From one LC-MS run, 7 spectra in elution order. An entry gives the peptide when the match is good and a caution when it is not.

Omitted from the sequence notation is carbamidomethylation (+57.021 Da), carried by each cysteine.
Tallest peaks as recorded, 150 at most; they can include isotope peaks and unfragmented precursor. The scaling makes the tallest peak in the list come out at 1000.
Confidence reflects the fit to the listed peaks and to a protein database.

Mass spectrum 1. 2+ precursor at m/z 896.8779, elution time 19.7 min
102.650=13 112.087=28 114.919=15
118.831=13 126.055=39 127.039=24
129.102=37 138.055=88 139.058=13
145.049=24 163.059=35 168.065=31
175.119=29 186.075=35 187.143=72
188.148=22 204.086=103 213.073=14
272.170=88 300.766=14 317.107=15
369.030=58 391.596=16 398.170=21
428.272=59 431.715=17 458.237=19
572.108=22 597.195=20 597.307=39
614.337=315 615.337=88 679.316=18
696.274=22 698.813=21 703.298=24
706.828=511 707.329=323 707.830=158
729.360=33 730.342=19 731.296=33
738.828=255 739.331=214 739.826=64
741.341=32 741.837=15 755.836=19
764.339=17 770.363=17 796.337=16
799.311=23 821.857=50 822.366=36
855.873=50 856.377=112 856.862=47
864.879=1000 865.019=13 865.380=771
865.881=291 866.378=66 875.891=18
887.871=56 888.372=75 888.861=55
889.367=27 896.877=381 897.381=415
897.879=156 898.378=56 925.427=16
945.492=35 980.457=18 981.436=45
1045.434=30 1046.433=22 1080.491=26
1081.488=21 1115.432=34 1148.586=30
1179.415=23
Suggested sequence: GGSN[Deamidated]GGSNVGM[Oxidation]EDGERPR, 0.90
Formula: C67H109N25O31S
Fragment matches: [(112.087, "imm R-NH3"), (175.119, "y1"), (272.170, "y2"), (317.107, "b4"), (428.272, "y3"), (597.307, "y5-NH3"), (614.337, "y5"), (615.337, "y5 M+1"), (703.298, "a9"), (706.828, "y14-CH4SO++"), (707.329, "y14-CH4SO++ M+1"), (707.830, "y14-CH4SO++ M+2"), (729.360, "y6"), (731.296, "b9"), (738.828, "y14++"), (739.331, "y14++ M+1"), (739.826, "y14++ M+2"), (764.339, "y15-CH4SO++"), (796.337, "y15++"), (864.879, "precursor-CH4SO++"), (865.380, "precursor-CH4SO++ M+1"), (865.881, "precursor-CH4SO++ M+2"), (866.378, "precursor-CH4SO++ M+3"), (887.871, "precursor-H2O++"), (888.372, "precursor-NH3++"), (896.877, "precursor++"), (897.381, "precursor++ M+1"), (897.879, "precursor++ M+2"), (898.378, "precursor++ M+3"), (1045.434, "y9-NH3"), (1046.433, "y9-NH3 M+1"), (1179.415, "b13")]

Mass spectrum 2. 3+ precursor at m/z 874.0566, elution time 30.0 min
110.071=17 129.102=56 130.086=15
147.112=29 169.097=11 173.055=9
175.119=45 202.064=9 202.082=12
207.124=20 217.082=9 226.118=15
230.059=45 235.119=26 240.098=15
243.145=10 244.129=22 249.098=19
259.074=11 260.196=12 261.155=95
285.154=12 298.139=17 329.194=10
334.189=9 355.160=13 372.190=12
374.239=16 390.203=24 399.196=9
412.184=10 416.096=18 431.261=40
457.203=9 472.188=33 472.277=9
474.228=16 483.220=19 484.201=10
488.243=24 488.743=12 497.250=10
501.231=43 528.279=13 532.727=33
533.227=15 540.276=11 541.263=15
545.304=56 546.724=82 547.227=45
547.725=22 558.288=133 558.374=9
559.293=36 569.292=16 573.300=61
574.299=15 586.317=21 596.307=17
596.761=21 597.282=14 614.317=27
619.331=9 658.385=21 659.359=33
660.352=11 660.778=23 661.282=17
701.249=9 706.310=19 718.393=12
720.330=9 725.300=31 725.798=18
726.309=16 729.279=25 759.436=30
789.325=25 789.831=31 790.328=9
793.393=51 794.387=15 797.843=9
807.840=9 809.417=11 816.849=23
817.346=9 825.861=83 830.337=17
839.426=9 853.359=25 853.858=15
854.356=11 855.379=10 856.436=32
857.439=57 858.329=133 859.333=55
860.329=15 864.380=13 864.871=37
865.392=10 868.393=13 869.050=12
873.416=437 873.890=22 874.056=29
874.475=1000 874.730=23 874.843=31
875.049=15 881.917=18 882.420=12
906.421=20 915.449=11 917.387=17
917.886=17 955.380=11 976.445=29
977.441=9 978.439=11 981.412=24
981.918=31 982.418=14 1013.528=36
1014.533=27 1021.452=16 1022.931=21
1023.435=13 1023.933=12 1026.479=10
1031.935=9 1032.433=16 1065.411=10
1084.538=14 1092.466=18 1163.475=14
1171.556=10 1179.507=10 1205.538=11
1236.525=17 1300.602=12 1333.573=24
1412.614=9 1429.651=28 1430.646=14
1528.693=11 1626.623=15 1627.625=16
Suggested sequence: M[Oxidation]QVD[Dehydrated]QEEPHVEEQQQQTPAENK, 0.80; alternatively something else, 0.20
Fragment matches: [(110.071, "imm H"), (129.102, "y1-H2O"), (130.086, "y1-NH3"), (147.112, "y1"), (243.145, "y2-H2O"), (244.129, "y2-NH3"), (259.074, "b2-NH3"), (261.155, "y2"), (298.139, "internal PAE"), (334.189, "internal PHV"), (372.190, "y3-H2O"), (390.203, "y3"), (412.184, "internal PAEN"), (472.188, "b4"), (484.201, "internal QEEP"), (540.276, "y5-H2O"), (541.263, "y5-NH3"), (546.724, "b9++"), (547.227, "b9++ M+1"), (547.725, "b9++ M+2"), (558.288, "y5"), (559.293, "y5 M+1"), (660.778, "b11++"), (661.282, "b11++ M+1"), (720.330, "internal PHVEEQ"), (725.300, "b12++"), (725.798, "b12++ M+1"), (729.279, "b6"), (789.325, "b13++"), (789.831, "b13++ M+1"), (790.328, "b13++ M+2"), (830.337, "a7"), (853.359, "b14++"), (853.858, "b14++ M+1"), (854.356, "b14++ M+2"), (858.329, "b7"), (859.333, "b7 M+1"), (860.329, "b7 M+2"), (874.056, "precursor+++"), (881.917, "y15++"), (882.420, "y15++ M+1"), (915.449, "y8"), (917.387, "b15++"), (917.886, "b15++ M+1"), (955.380, "b8"), (981.412, "b16++"), (981.918, "b16++ M+1"), (982.418, "b16++ M+2"), (1022.931, "b17-H2O++"), (1023.435, "b17-H2O++ M+1"), (1023.933, "b17-H2O++ M+2"), (1026.479, "y9-NH3"), (1031.935, "b17++"), (1032.433, "b17++ M+1"), (1171.556, "y10"), (1300.602, "y11"), (1412.614, "y12-NH3"), (1429.651, "y12"), (1430.646, "y12 M+1")]

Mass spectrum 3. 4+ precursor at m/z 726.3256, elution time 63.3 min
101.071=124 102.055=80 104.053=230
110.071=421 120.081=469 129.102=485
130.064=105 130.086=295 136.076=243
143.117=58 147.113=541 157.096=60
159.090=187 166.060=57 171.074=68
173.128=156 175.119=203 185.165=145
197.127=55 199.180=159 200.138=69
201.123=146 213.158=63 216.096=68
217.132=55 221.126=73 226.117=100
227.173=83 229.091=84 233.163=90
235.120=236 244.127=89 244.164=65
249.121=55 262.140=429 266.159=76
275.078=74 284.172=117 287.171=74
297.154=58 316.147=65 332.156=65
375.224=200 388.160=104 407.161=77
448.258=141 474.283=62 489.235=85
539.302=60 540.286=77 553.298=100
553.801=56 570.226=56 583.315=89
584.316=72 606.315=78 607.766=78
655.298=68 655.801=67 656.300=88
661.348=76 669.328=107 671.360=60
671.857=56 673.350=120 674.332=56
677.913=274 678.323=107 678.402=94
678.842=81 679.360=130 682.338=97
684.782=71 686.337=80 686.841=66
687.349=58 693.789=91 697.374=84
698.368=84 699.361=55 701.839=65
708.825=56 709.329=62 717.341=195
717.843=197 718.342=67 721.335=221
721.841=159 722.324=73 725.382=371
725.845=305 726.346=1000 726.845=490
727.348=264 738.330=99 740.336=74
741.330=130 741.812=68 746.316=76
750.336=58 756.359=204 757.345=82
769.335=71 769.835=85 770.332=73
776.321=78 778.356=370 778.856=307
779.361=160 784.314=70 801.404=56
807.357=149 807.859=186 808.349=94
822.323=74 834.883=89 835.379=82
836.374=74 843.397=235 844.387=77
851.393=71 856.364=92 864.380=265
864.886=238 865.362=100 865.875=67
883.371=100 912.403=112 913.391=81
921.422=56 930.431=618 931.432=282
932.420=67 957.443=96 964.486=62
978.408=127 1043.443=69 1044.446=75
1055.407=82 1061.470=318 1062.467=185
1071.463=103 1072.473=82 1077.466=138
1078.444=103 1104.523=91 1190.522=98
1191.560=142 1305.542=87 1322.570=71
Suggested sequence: GDPHYSFNHPFSINNLMSSSEQQHK at M+1, 0.60; alternatively GDPHYSFNHPFSINN[Deamidated]LMSSSEQQHK, 0.10; alternatively GDPHYSFNHPFSIN[Deamidated]NLMSSSEQQHK, 0.05; alternatively something else, 0.25
Fragment matches under the best match: [(101.071, "imm Q"), (102.055, "imm E"), (104.053, "imm M"), (110.071, "imm H"), (120.081, "imm F"), (129.102, "y1-H2O"), (130.086, "y1-NH3"), (136.076, "imm Y"), (147.113, "y1"), (262.140, "y4-NH3++"), (266.159, "y2-H2O"), (284.172, "y2"), (332.156, "internal PFS"), (388.160, "internal HYS"), (407.161, "b4"), (540.286, "y4"), (570.226, "b5"), (669.328, "y5"), (684.782, "b12-H2O++"), (693.789, "b12++"), (741.330, "b13-H2O++"), (741.812, "b13-NH3++"), (750.336, "b13++"), (756.359, "y6"), (807.357, "b14++"), (807.859, "b14++ M+1"), (843.397, "y7"), (864.380, "b15++"), (864.886, "b15++ M+1"), (912.403, "y8-H2O"), (913.391, "y8-NH3"), (930.431, "y8"), (931.432, "y8 M+1"), (1043.443, "y9-H2O"), (1044.446, "y9-NH3"), (1061.470, "y9"), (1062.467, "y9 M+1")]

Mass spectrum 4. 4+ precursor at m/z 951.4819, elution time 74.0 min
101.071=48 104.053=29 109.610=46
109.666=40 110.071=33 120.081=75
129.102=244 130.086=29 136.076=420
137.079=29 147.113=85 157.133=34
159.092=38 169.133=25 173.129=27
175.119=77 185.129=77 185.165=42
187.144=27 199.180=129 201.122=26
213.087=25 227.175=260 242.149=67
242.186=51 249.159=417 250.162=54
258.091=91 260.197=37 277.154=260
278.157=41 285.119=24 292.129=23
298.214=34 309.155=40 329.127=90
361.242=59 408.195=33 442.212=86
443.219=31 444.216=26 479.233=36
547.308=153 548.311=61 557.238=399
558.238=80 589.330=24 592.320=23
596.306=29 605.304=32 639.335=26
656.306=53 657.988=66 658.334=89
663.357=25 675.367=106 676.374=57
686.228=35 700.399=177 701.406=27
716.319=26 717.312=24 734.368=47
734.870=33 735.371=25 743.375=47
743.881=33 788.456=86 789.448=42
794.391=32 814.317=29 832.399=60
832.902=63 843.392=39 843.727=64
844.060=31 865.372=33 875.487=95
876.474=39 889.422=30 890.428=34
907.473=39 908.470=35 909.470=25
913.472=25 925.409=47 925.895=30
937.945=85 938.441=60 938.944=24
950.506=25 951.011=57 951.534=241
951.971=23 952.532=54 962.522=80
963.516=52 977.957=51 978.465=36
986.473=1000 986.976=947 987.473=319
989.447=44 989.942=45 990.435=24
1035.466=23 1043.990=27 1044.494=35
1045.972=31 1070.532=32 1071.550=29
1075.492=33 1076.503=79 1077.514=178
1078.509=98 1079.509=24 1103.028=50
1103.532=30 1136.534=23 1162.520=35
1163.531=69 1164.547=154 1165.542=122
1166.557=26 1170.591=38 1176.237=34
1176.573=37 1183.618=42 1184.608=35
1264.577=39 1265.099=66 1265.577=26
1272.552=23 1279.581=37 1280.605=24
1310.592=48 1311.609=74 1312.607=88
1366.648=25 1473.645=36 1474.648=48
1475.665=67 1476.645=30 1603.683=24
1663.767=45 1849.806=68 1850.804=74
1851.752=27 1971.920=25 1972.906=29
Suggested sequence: YLMAVQNHLLSNTILIKPDENDDSDSSLQGETLK at M+1, 0.98
Formula: C163H265N43O59S
Fragment matches: [(101.071, "imm Q"), (104.053, "imm M"), (110.071, "imm H"), (129.102, "y1-H2O"), (130.086, "y1-NH3"), (136.076, "imm Y"), (137.079, "imm Y M+1"), (147.113, "y1"), (242.186, "y2-H2O"), (249.159, "a2"), (250.162, "a2 M+1"), (260.197, "y2"), (277.154, "b2"), (278.157, "b2 M+1"), (361.242, "y3"), (408.195, "b3"), (479.233, "b4"), (547.308, "y5"), (548.311, "y5 M+1"), (592.320, "b10++"), (658.334, "y6-NH3"), (675.367, "y6"), (676.374, "y6 M+1"), (686.228, "internal PDENDD"), (734.368, "b13-H2O++"), (734.870, "b13-H2O++ M+1"), (735.371, "b13-H2O++ M+2"), (743.375, "b13++"), (743.881, "b13++ M+1"), (788.456, "y7"), (875.487, "y8"), (925.409, "y17++"), (962.522, "y9"), (989.447, "y18++"), (989.942, "y18++ M+1"), (990.435, "y18++ M+2"), (1045.972, "y19++"), (1070.532, "b9"), (1183.618, "b10"), (1279.581, "y12"), (1849.806, "y17"), (1850.804, "y17 M+1")]

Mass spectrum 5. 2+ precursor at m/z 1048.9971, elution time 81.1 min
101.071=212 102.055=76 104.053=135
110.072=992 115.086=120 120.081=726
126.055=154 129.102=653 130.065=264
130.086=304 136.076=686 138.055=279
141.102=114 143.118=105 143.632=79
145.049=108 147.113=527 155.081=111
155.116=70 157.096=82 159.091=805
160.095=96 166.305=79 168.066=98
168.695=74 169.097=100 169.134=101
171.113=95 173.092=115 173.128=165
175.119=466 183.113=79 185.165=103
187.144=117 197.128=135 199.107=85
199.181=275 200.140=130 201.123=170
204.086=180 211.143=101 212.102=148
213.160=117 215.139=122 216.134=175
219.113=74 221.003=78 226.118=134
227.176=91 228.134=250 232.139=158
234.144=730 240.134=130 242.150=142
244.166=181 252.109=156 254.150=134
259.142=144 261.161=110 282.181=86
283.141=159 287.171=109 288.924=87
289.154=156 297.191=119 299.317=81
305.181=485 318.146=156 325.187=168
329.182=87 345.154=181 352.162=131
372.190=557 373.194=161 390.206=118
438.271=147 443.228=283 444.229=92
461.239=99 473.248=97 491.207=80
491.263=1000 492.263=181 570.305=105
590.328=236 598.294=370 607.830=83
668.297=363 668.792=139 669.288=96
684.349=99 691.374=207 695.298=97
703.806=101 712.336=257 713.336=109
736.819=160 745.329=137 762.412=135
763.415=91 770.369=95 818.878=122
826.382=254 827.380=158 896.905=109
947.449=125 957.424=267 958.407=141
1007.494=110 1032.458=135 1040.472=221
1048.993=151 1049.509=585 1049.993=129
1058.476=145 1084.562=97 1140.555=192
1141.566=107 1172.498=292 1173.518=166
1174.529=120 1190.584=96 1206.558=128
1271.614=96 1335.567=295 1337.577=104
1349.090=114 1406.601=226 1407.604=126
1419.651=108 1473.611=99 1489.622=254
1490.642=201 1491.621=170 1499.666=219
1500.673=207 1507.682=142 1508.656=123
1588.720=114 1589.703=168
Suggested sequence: [Formyl]-LFTAHNNMTNYATVWASK, 0.80; alternatively something else, 0.20
Fragment matches: [(104.053, "imm M"), (110.072, "imm H"), (120.081, "imm F"), (129.102, "y1-H2O"), (130.086, "y1-NH3"), (136.076, "imm Y"), (147.113, "y1"), (155.081, "internal TA-H2O"), (159.091, "imm W"), (160.095, "imm W M+1"), (173.092, "internal TA"), (173.128, "internal TV-CO"), (183.113, "internal TV-H2O"), (201.123, "internal TV"), (216.134, "y2-H2O"), (234.144, "y2"), (252.109, "internal HN"), (261.161, "a2"), (287.171, "y3-H2O"), (289.154, "b2"), (305.181, "y3"), (345.154, "internal WAS"), (372.190, "b3-H2O"), (373.194, "b3-H2O M+1"), (390.206, "b3"), (443.228, "b4-H2O"), (444.229, "b4-H2O M+1"), (461.239, "b4"), (473.248, "y4-H2O"), (491.263, "y4"), (492.263, "y4 M+1"), (570.305, "a5"), (590.328, "y5"), (598.294, "b5"), (668.297, "b11++"), (668.792, "b11++ M+1"), (669.288, "b11++ M+2"), (684.349, "a6"), (691.374, "y6"), (695.298, "b12-NH3++"), (703.806, "b12++"), (712.336, "b6"), (713.336, "b6 M+1"), (745.329, "b13-H2O++"), (762.412, "y7"), (763.415, "y7 M+1"), (818.878, "y14++"), (826.382, "b7"), (827.380, "b7 M+1"), (896.905, "b15++"), (957.424, "b8"), (1040.472, "precursor-NH3++"), (1048.993, "precursor++"), (1058.476, "b9"), (1140.555, "y10"), (1141.566, "y10 M+1"), (1172.498, "b10"), (1271.614, "y11"), (1335.567, "b11"), (1406.601, "b12"), (1407.604, "b12 M+1"), (1489.622, "b13-H2O"), (1499.666, "y13"), (1500.673, "y13 M+1"), (1507.682, "b13"), (1588.720, "b14-H2O"), (1589.703, "b14-NH3")]

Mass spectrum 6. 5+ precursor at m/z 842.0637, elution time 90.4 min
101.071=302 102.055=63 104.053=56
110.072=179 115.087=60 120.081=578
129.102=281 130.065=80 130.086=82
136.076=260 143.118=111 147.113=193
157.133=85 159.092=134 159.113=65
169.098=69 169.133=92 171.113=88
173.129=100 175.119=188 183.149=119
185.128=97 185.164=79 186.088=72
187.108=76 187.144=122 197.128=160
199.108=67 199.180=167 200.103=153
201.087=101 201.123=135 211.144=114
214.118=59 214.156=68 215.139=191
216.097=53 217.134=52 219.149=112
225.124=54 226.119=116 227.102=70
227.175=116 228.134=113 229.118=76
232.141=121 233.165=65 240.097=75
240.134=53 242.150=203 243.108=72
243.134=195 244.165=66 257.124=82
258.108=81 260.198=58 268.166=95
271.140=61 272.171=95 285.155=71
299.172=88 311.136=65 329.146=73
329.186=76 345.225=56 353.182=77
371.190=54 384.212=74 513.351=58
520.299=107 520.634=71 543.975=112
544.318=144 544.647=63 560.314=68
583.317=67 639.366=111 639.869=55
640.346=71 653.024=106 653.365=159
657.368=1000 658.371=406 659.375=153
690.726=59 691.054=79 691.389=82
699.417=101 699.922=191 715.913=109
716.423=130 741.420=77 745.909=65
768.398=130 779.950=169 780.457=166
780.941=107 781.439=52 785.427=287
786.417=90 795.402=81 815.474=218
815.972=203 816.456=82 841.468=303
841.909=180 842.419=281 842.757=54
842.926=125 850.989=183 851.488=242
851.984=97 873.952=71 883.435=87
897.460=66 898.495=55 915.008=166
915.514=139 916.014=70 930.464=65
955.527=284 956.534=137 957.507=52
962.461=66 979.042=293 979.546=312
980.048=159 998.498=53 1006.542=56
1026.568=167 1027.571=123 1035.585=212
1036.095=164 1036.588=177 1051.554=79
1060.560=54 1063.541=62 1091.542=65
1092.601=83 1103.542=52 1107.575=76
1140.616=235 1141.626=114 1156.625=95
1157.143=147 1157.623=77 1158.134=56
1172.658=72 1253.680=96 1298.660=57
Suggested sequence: LPHVVSHVHTPLLQAAQQIIELQEAAQINAGLQPTNLGR at M+1, 0.65; alternatively LPHVVSHVHTPLLQAAQQIIELQ[Deamidated]EAAQINAGLQPTNLGR, 0.15; alternatively LPHVVSHVHTPLLQAAQQIIELQEAAQ[Deamidated]INAGLQPTNLGR, 0.10
A deamidated peptide is hard to tell from a heavier isotope of the unmodified one.
Fragment matches under the best match: [(101.071, "imm Q"), (102.055, "imm E"), (110.072, "imm H"), (175.119, "y1"), (183.149, "a2"), (211.144, "b2"), (232.141, "y2"), (242.150, "internal AGL"), (243.108, "internal NAG"), (271.140, "internal QAA"), (285.155, "internal NLG"), (299.172, "internal INA"), (311.136, "internal QEA-H2O"), (329.146, "internal QEA"), (329.186, "y6++"), (345.225, "y3"), (353.182, "internal ELQ-H2O"), (371.190, "internal ELQ"), (384.212, "y7-H2O++"), (520.299, "b14+++"), (520.634, "b14+++ M+1"), (543.975, "b15+++"), (560.314, "y5"), (639.366, "y6-H2O"), (640.346, "y6-NH3"), (653.024, "b18+++"), (657.368, "y6"), (658.371, "y6 M+1"), (659.375, "y6 M+2"), (690.726, "b19+++"), (691.054, "b19+++ M+1"), (691.389, "b19+++ M+2"), (715.913, "b13++"), (768.398, "y7-NH3"), (779.950, "b14++"), (780.457, "b14++ M+1"), (785.427, "y7"), (815.474, "b15++"), (815.972, "b15++ M+1"), (850.989, "b16++"), (851.488, "b8-H2O"), (898.495, "y8"), (915.008, "b17++"), (915.514, "b17++ M+1"), (916.014, "b17++ M+2"), (955.527, "y9"), (956.534, "y9 M+1"), (979.042, "b18++"), (979.546, "b18++ M+1"), (980.048, "b18++ M+2"), (1006.542, "b9"), (1026.568, "y10"), (1027.571, "y10 M+1"), (1035.585, "b19++"), (1036.095, "b19++ M+1"), (1036.588, "b19++ M+2"), (1060.560, "b29+++"), (1140.616, "y11"), (1141.626, "y11 M+1"), (1156.625, "b21++"), (1253.680, "y12")]

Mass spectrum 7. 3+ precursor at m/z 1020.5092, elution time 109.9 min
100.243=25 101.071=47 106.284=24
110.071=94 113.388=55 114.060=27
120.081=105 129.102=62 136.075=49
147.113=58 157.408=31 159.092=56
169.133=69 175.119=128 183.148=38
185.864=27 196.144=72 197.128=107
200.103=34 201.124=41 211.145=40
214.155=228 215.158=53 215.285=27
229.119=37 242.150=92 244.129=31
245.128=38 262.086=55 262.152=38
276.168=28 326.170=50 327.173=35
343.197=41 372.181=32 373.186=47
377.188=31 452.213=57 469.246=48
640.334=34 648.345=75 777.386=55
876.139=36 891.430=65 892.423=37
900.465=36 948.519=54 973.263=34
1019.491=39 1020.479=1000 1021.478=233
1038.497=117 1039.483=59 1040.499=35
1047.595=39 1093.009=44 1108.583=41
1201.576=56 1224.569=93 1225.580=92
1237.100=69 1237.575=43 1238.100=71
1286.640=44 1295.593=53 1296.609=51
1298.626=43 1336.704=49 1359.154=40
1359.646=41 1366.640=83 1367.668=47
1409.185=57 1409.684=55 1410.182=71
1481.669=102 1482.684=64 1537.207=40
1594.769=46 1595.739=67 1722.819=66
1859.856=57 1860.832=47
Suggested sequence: QLTSGVAMAQVLHQIDAAWFNESWLSR at M+1, 0.99
Formula: C137H208N38O40S
Fragment matches: [(101.071, "a1"), (110.071, "imm H"), (120.081, "imm F"), (159.092, "imm W"), (175.119, "y1"), (200.103, "internal AQ"), (201.124, "internal LS"), (214.155, "a2"), (215.158, "a2 M+1"), (229.119, "internal ID"), (242.150, "b2"), (244.129, "internal SGV"), (245.128, "y2-NH3"), (262.152, "y2"), (326.170, "b3-NH3"), (343.197, "b3"), (373.186, "internal VAMA"), (469.246, "b5-H2O"), (640.334, "b7-NH3"), (648.345, "y5"), (777.386, "y6"), (891.430, "y7"), (1038.497, "y8"), (1201.576, "y20++"), (1224.569, "y9"), (1225.580, "y9 M+1"), (1237.100, "y21++"), (1286.640, "y22++"), (1295.593, "y10"), (1336.704, "b13"), (1366.640, "y11"), (1409.185, "y25++"), (1409.684, "y25++ M+1"), (1410.182, "y25++ M+2"), (1481.669, "y12"), (1482.684, "y12 M+1"), (1594.769, "y13"), (1722.819, "y14"), (1859.856, "y15")]

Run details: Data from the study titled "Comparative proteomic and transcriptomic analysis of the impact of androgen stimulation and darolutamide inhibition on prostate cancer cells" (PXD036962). Organism(s): Homo sapiens. VCaP cells lysed in 5% SDS, trypsin digestion (S-trap), high-pH reverse phase fractionation into 6 fractions, 2 h nanoLC-MS/MS on Q Exactive Plus, label-free quantification with MaxQuant. Recorded for this sample: strain: VCaP; material: prostate cancer cell line. The sample was digested using trypsin. Measured on Q Exactive Plus (HCD).